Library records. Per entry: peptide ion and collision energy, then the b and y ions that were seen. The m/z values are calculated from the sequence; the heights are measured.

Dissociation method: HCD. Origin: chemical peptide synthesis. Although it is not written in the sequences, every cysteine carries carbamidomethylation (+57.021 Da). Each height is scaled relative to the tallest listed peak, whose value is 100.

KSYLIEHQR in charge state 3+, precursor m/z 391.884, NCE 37
175.119=55 = y1
216.134=3 = b2
220.622=22 = y3 2+
285.143=2 = y4 2+
303.178=45 = y2
341.685=9 = y5 2+
379.198=5 = b3
398.227=6 = y6 2+
440.236=91 = y3
492.282=8 = b4
569.279=100 = y4
682.363=78 = y5
795.447=48 = y6

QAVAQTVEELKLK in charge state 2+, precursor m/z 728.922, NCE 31
147.113=23 = y1
200.103=100 = b2
260.197=32 = y2
299.171=96 = b3
370.208=22 = b4
388.292=32 = y3
498.267=5 = b5
501.376=25 = y4
544.322=8 = y9 2+
579.840=19 = y10 2+
599.327=4 = b11 2+
629.374=19 = y11 2+
630.419=21 = y5
655.869=4 = b12 2+
664.893=7 = y12 2+
759.461=37 = y6
858.529=42 = y7
956.468=4 = b9
959.577=87 = y8
1087.636=41 = y9
1158.673=88 = y10
1197.647=4 = b11
1257.741=41 = y11
1310.731=2 = b12
1328.778=5 = y12

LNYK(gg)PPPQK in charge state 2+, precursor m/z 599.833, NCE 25
147.113=3 = y1
228.134=16 = b2
372.224=6 = y3
391.198=6 = b3
404.737=2 = y6 2+
469.277=9 = y4
486.269=24 = y7 2+
543.291=13 = y8 2+
566.330=100 = y5
633.336=34 = b4
730.388=2 = b5
808.468=13 = y6
827.441=2 = b6
971.531=14 = y7
1052.552=3 = b8
1085.574=1 = y8

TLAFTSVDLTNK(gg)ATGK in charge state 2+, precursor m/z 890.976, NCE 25
147.113=8 = y1
204.134=15 = y2
215.139=32 = b2
286.176=59 = b3
305.182=20 = y3
376.219=14 = y4
433.245=19 = b4
534.292=11 = b5
618.357=11 = y5
621.324=9 = b6
674.857=19 = y12 2+
703.370=4 = b12 2+
720.393=4 = b7
732.400=20 = y6
748.391=49 = y13 2+
783.910=68 = y14 2+
833.448=41 = y7
835.420=13 = b8
946.532=26 = y8
1061.559=100 = y9
1160.627=47 = y10
1247.659=79 = y11
1348.707=73 = y12
1405.732=8 = b12
1476.769=7 = b13
1495.775=23 = y13
1566.812=15 = y14

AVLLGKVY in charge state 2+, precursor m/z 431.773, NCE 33
171.113=100 = b2
182.081=23 = y1
281.150=18 = y2
284.197=40 = b3
346.721=4 = y6 2+
397.281=3 = b4
409.245=15 = y3
466.266=77 = y4
579.350=45 = y5
681.466=4 = b7
692.434=30 = y6